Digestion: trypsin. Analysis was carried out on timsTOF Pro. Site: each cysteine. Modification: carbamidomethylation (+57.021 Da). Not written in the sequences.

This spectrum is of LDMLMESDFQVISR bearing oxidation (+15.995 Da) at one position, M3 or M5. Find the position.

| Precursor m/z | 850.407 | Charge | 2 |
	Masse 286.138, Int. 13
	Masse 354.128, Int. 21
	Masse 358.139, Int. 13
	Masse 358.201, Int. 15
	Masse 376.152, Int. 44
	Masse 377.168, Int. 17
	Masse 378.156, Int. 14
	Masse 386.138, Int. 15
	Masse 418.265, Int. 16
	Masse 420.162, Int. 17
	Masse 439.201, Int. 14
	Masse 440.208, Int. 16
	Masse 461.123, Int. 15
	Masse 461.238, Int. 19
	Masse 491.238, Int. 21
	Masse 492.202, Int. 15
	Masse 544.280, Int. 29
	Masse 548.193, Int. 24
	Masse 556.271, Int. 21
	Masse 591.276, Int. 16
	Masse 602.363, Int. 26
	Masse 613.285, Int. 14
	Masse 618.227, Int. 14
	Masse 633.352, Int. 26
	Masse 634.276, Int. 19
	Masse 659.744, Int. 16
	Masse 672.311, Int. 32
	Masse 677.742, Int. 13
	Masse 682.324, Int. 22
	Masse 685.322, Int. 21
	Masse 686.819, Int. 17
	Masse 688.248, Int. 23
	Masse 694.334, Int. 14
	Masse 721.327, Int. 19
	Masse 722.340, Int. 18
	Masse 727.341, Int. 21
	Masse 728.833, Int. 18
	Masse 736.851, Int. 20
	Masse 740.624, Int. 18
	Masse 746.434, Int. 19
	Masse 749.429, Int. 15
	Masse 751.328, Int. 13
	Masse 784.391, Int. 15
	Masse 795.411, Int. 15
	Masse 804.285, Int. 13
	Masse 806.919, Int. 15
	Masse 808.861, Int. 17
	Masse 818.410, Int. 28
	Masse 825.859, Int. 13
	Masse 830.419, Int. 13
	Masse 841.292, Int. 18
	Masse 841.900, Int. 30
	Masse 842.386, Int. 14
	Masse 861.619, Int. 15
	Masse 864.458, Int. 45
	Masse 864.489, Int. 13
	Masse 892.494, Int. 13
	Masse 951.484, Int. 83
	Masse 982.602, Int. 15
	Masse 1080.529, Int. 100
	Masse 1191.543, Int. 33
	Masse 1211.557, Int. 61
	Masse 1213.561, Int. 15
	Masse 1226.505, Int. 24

M3 is the modified position, so the peptide reads LDM(ox)LMESDFQVISR. The observation of b3 at 376.152 and y10 at 1211.557 is consistent with M3 and inconsistent with M5.

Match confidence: firm, 99%
Labelled peaks: 358.139 b3-H2O | 376.152 b3 | 602.363 y5 | 685.322 b6-CH4SO | 727.341 y12-H2O^2 | 749.429 y6 | 841.900 p-NH3^2 | 864.458 y7 | 951.484 y8 | 1080.529 y9 | 1211.557 y10 | 1226.505 b10